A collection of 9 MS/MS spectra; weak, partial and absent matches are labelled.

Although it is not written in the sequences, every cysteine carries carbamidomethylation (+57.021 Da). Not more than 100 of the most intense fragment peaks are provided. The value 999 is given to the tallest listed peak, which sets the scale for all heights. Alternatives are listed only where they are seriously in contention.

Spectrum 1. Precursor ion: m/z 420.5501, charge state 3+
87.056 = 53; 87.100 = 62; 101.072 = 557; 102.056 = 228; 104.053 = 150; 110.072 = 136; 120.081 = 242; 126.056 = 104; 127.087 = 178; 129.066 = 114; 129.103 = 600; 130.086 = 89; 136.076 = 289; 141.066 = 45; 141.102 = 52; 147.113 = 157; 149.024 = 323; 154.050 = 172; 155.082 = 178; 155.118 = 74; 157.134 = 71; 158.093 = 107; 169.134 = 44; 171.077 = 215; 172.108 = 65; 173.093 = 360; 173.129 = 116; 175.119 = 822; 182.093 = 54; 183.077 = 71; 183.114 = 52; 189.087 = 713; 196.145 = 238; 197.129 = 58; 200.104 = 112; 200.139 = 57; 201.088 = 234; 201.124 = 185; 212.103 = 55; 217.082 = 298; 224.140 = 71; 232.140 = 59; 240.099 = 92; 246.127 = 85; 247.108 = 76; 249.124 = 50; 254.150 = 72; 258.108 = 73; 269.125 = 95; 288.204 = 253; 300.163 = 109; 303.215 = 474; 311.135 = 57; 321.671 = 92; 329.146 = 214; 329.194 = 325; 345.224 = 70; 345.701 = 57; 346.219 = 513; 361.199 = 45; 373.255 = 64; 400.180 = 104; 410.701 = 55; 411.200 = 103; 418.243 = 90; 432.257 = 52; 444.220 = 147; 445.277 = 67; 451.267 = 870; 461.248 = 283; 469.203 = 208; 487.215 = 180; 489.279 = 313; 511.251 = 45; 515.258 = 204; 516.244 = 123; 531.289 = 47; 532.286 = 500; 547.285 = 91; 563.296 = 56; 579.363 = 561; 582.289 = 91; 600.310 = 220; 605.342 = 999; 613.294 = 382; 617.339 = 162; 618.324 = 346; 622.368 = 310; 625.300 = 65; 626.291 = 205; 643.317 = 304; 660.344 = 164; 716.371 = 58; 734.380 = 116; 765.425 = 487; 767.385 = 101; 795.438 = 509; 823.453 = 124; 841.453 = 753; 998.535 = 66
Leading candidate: AEQASLQADK[Carbamyl]R
Estimated confidence: 0.90
Fragment ions: 175.119 y1; 101.072 Imm-Q; 346.219 y2; 532.286 y4; 173.093 a2; 329.194 y2-NH3; 643.317 y5-NH3; 461.248 y3; 201.088 b2; 102.056 Imm-E; 329.146 b3; 469.203 b5-H2O; 515.258 y4-NH3; 487.215 b5; 660.344 y5; 444.220 y3-NH3; 158.093 y1-NH3; 400.180 b4; 321.671 y5-H2O 2+; 582.289 b6-H2O; 183.077 b2-H2O; 311.135 b3-H2O

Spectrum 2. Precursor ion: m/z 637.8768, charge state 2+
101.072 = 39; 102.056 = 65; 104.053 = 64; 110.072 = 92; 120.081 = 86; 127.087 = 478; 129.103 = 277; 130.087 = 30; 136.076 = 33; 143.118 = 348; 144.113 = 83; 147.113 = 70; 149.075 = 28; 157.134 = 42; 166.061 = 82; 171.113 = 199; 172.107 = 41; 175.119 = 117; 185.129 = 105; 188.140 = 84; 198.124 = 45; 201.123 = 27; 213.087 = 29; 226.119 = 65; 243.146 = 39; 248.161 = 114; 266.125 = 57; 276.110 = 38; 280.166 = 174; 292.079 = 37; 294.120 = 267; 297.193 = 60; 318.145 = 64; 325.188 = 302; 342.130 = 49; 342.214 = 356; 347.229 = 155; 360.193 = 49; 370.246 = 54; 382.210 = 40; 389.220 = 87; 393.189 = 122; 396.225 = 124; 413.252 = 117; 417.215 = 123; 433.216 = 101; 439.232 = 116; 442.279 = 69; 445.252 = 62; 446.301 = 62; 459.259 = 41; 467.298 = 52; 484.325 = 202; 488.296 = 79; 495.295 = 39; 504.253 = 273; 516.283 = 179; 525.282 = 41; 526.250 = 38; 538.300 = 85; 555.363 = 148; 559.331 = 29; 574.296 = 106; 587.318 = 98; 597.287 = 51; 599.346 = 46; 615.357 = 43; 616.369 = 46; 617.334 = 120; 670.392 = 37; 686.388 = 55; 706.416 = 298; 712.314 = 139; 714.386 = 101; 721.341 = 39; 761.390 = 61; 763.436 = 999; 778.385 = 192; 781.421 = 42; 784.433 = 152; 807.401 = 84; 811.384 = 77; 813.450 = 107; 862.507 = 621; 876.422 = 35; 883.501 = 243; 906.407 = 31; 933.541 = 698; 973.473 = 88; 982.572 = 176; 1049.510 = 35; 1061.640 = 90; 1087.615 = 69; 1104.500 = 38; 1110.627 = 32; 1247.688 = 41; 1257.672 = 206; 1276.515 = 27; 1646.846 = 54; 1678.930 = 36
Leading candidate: GLK[Carbamyl]AVGPYVVTK
Estimated confidence: 0.90
Fragment ions: 763.436 y7; 933.541 y9; 862.507 y8; 342.214 b3; 143.118 a2; 325.188 b3-NH3; 706.416 y6; 129.103 y1-H2O; 171.113 b2; 347.229 y3; 396.225 b4-NH3; 417.215 VGPY internal; 413.252 b4; 248.161 y2; 147.113 y1; 1087.615 y10-NH3; 318.145 GPY internal; 446.301 y4; 360.193 PYV internal; 459.259 PYVV internal; 495.295 b5-NH3; 136.076 Imm-Y; 1110.627 b11-H2O; 130.087 y1-NH3

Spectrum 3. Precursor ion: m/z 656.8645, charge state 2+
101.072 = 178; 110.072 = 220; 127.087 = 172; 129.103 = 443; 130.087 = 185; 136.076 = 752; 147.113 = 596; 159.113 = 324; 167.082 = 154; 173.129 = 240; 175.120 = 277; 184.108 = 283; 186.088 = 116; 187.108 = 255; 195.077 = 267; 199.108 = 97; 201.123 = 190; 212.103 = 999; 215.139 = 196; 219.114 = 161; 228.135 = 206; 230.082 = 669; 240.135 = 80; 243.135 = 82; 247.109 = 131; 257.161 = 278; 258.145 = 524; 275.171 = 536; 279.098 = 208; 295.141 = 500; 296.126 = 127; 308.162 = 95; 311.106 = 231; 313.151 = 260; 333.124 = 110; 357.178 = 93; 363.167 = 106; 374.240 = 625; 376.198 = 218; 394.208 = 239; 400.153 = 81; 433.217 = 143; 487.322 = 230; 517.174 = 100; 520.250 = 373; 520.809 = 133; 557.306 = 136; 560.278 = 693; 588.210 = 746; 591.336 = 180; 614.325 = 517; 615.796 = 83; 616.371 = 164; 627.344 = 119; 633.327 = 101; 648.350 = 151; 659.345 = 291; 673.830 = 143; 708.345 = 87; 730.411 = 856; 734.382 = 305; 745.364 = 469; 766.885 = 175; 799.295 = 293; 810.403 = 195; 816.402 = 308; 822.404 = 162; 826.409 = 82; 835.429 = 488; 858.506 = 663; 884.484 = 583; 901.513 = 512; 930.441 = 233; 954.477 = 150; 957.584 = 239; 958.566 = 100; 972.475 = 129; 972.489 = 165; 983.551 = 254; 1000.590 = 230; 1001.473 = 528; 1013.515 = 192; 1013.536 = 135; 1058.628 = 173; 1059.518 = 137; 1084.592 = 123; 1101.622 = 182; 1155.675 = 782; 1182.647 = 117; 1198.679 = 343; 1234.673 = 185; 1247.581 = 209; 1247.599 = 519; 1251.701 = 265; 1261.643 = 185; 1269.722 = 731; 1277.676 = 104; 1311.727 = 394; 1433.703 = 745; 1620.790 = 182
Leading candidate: NPTVK[Carbamyl]NEIVQK
Estimated confidence: 0.90
Fragment ions: 212.103 b2; 730.411 y6; 374.240 y3; 147.113 y1; 884.484 y7-NH3; 275.171 y2; 258.145 y2-NH3; 901.513 y7; 295.141 b3-H2O; 129.103 y1-H2O; 1198.679 y10; 184.108 a2; 257.161 y2-H2O; 195.077 b2-NH3; 313.151 b3; 983.551 y8-NH3; 394.208 b4-H2O; 487.322 y4; 1000.590 y8; 130.087 y1-NH3; 1101.622 y9; 591.336 y10-NH3 2+; 101.072 Imm-Q; 616.371 y5; 648.350 prec-NH3 2+; 296.126 b3-NH3; 1084.592 y9-NH3; 357.178 NEI internal; 826.409 b7

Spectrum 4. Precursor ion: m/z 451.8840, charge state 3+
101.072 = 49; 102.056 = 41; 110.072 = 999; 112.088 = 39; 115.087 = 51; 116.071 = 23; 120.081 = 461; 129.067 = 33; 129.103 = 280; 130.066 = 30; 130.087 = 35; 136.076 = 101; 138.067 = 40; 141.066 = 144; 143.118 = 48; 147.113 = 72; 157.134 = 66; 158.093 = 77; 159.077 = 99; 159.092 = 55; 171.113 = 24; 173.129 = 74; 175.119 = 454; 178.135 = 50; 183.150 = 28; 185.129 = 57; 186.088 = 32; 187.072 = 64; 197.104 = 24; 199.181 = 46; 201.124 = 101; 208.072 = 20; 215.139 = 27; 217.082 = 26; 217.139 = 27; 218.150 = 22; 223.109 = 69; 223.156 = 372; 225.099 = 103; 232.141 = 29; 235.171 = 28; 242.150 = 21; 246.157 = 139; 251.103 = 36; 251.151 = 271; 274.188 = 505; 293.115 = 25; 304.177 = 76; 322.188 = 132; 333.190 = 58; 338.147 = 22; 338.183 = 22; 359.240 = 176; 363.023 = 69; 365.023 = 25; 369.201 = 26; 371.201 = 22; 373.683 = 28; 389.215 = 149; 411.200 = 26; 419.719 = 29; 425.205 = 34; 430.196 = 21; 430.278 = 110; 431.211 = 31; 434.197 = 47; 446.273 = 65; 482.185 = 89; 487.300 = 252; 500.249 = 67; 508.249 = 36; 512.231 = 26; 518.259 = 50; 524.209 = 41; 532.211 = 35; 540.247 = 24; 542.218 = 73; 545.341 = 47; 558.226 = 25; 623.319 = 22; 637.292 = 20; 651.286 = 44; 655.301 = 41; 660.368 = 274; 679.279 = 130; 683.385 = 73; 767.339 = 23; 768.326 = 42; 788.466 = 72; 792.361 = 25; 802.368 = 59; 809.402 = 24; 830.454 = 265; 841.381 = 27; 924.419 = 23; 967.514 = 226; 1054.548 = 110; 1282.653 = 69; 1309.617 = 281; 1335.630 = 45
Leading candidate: HIAETFLEDVR and an aluminium ion in place of three protons (+23.958 Da), position not fixed by the fragments
Estimated confidence: 0.90
Fragment ions: 110.072 Imm-H; 274.188 y2; 120.081 Imm-F; 175.119 y1; 223.156 a2; 251.151 b2; 389.215 y3; 322.188 b3; 158.093 y1-NH3; 304.177 b3-H2O; 542.218 y4; 157.134 IA-CO internal; 802.368 y6; 185.129 IA internal; 655.301 y5; 102.056 Imm-E; 524.209 y4-H2O; 112.088 Imm-R-NH3; 371.201 y3-H2O; 637.292 y5-H2O

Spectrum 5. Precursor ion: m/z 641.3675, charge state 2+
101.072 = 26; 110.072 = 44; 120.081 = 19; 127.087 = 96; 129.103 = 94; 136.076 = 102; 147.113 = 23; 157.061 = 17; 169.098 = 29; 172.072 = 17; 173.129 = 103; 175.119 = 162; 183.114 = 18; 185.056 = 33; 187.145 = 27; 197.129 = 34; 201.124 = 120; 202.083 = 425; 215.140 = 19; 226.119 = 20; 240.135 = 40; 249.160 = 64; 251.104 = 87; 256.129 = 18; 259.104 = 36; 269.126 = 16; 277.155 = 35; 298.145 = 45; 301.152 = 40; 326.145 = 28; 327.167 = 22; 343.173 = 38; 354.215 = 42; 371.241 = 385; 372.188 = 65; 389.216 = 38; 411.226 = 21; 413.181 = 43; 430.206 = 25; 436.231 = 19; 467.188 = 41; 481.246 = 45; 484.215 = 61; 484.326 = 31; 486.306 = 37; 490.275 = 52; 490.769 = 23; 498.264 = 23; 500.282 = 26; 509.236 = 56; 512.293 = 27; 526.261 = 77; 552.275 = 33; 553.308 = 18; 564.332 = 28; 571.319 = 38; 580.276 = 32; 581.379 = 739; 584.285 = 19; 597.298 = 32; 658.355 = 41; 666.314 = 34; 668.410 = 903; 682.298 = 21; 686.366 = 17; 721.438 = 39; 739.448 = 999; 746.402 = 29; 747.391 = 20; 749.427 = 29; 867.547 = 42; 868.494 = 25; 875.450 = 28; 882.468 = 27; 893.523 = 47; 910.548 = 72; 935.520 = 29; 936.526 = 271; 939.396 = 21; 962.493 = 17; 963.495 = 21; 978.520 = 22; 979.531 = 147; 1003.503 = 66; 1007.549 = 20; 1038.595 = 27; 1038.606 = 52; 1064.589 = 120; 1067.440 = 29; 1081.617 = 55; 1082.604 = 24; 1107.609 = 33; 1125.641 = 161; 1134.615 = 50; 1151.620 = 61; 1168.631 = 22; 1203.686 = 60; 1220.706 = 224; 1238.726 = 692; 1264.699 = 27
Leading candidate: no confident match

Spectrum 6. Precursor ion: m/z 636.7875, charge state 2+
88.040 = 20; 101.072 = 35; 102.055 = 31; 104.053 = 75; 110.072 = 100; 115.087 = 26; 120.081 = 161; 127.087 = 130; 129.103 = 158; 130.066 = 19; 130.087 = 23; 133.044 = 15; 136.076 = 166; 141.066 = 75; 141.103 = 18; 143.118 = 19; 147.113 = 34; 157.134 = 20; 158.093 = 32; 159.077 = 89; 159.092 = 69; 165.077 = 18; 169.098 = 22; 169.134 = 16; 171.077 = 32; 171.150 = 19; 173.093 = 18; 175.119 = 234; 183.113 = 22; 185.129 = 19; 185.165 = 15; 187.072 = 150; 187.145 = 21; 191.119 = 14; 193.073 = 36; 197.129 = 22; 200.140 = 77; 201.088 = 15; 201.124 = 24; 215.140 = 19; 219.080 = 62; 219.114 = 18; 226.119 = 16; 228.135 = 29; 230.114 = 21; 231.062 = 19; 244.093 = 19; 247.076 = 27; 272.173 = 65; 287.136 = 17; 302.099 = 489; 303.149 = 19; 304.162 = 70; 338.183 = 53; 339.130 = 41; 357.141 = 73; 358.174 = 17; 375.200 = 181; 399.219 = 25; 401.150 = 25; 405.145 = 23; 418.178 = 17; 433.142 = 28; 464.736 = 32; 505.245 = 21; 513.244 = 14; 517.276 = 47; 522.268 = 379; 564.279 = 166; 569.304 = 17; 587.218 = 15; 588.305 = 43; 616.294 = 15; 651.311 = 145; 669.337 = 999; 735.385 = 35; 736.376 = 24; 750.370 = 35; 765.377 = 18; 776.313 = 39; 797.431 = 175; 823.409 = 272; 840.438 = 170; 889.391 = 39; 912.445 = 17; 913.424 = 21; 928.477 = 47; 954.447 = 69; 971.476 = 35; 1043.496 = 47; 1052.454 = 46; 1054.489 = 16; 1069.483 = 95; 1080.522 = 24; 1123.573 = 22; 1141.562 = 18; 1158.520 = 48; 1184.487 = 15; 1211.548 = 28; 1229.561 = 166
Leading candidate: ADDMK[Carbamyl]FFAER
Estimated confidence: 0.90
Fragment ions: 669.337 y5; 302.099 b3; 522.268 y4; 823.409 y6-NH3; 175.119 y1; 375.200 y3; 840.438 y6; 120.081 Imm-F; 187.072 b2; 1069.483 y8-NH3; 159.077 a2; 104.053 Imm-M; 304.162 y2; 954.447 y7-NH3; 219.080 DM-CO internal; 971.476 y7; 158.093 y1-NH3; 102.055 Imm-E; 433.142 b4; 247.076 DM internal; 405.145 a4; 505.245 y4-NH3; 88.040 Imm-D; 231.062 DD internal; 303.149 MK[Carbamyl] internal; 173.093 AE-CO internal; 219.114 FA internal; 287.136 y2-NH3; 418.178 DMK[Carbamyl] internal; 358.174 y3-NH3; 587.218 b5-NH3; 201.088 AE internal; 191.119 FA-CO internal

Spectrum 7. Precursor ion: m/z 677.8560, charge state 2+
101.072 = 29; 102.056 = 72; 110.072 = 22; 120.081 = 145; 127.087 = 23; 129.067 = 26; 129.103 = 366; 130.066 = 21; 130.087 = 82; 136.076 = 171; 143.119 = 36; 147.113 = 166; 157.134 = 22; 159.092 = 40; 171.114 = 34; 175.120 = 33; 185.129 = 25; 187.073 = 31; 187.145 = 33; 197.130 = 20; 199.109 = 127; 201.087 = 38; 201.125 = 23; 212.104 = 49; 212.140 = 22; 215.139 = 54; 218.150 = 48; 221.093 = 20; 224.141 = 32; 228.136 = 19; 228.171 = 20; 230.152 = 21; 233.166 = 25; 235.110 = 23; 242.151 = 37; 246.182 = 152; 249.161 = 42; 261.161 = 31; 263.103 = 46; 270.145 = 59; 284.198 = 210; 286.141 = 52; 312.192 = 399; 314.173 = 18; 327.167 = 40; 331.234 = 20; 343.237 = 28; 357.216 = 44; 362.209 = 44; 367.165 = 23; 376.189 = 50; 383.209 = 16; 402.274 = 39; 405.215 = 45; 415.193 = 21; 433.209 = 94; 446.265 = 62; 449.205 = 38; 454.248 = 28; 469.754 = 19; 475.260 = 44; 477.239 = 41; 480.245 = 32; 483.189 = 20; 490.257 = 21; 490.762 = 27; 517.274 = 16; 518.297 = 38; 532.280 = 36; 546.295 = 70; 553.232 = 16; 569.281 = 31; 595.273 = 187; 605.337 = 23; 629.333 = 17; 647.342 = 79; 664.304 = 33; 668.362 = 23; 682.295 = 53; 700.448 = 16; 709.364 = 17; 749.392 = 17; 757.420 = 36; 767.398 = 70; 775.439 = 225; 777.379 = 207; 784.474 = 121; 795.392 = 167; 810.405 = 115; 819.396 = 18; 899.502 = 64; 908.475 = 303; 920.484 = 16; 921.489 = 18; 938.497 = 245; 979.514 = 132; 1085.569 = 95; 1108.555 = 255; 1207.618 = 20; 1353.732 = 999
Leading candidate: [Formyl]-QLGEDPWVAIAK
Estimated confidence: 0.40
Not ruled out: something unlisted (confidence 0.60)
Fragment ions: 129.103 y1-H2O; 147.113 y1; 784.474 y7; 1085.569 y10; 130.087 y1-NH3; 102.056 Imm-E; 899.502 y8; 270.145 b2; 218.150 y2; 327.167 b3; 159.092 Imm-W; 402.274 y4; 242.151 a2; 101.072 Imm-Q; 129.067 a1; 201.125 y2-NH3; 331.234 y3; 553.232 b5-H2O

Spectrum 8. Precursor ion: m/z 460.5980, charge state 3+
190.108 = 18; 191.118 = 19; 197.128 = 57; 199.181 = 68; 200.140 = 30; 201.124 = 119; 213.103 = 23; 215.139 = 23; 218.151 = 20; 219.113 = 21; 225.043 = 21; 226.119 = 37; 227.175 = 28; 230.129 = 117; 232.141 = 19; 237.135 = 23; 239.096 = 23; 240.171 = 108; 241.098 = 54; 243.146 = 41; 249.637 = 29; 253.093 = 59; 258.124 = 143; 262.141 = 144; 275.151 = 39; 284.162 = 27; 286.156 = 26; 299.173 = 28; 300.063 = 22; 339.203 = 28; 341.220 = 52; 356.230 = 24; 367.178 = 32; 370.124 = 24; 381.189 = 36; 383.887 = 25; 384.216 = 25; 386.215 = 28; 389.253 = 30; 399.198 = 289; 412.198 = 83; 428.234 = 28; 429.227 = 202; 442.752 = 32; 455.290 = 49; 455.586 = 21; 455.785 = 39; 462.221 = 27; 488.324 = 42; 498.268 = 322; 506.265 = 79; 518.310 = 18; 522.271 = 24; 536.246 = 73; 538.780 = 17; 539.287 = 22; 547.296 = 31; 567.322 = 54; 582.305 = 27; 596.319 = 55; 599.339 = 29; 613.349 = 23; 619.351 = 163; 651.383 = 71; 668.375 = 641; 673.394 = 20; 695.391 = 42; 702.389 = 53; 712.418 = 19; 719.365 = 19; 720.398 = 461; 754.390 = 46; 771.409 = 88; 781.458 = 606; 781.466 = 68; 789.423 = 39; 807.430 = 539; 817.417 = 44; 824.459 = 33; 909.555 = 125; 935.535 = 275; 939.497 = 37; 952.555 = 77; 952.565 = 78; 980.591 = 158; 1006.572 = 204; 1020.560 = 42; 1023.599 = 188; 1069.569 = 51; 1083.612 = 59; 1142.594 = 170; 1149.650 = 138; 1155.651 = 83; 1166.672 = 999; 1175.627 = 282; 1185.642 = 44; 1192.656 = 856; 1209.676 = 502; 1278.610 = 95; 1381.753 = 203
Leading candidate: AVWAK[Carbamyl]LAVVHDK
Estimated confidence: 0.90
Fragment ions: 1192.656 y10-NH3; 668.375 y6; 781.458 y7; 1209.676 y10; 498.268 y4; 399.198 y3; 935.535 y8-NH3; 1006.572 y9-NH3; 429.227 WAK[Carbamyl] internal; 1023.599 y9; 262.141 y2; 952.555 y8; 695.391 b6-NH3; 381.189 y3-H2O; 249.637 y4 2+; 599.339 b5; 299.173 y5 2+; 428.234 b4; 582.305 b5-NH3; 356.230 AK[Carbamyl]L internal; 712.418 b6

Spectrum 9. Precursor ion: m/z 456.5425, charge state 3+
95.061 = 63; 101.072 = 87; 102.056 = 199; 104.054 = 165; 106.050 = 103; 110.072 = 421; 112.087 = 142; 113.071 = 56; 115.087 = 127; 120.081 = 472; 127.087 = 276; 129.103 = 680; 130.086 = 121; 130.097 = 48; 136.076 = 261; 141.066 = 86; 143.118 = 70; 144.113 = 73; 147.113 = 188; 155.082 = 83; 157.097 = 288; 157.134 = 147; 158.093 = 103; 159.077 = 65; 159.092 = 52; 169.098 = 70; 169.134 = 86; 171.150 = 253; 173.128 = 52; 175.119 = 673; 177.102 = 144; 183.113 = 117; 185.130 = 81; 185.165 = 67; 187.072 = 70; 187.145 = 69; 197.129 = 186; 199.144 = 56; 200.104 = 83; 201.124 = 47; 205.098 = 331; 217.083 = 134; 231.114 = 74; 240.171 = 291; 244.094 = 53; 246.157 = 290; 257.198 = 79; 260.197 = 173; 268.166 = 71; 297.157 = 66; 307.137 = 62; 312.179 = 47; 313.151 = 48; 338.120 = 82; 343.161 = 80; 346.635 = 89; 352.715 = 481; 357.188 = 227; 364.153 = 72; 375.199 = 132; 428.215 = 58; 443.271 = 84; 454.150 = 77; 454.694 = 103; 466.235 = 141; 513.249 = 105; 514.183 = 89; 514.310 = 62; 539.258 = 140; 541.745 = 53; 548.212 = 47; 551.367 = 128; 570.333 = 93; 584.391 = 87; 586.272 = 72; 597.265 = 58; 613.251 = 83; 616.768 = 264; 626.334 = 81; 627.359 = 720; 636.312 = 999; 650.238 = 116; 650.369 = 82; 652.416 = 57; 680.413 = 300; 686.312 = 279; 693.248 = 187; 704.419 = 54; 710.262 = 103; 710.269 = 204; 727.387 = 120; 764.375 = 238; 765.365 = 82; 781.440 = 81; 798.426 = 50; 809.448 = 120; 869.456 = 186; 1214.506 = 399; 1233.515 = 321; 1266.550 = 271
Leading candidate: VGEGVQANVDEAR, carrying an aluminium ion in place of three protons (+23.958 Da) at an undetermined site
Estimated confidence: 0.90
Fragment ions: 129.103 a2; 175.119 y1; 246.157 y2; 157.097 b2; 357.188 y3-H2O; 710.269 y6-NH3; 102.056 Imm-E; 112.087 Imm-R-NH3; 375.199 y3; 454.694 y8-H2O 2+; 158.093 y1-NH3; 514.183 y4; 101.072 Imm-Q; 613.251 y5; 343.161 b4; 364.153 y6 2+; 597.265 y11-H2O 2+; 541.745 y10 2+

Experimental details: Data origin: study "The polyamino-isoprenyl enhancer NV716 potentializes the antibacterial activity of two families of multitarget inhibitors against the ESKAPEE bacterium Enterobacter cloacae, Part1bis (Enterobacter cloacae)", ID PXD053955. The biological material was derived from Enterobacter cloacae. The digestion used trypsin. Measured on Q Exactive Plus. The peak lists were processed by MaxQuant, which moves fragments of known charge to their 1+ m/z.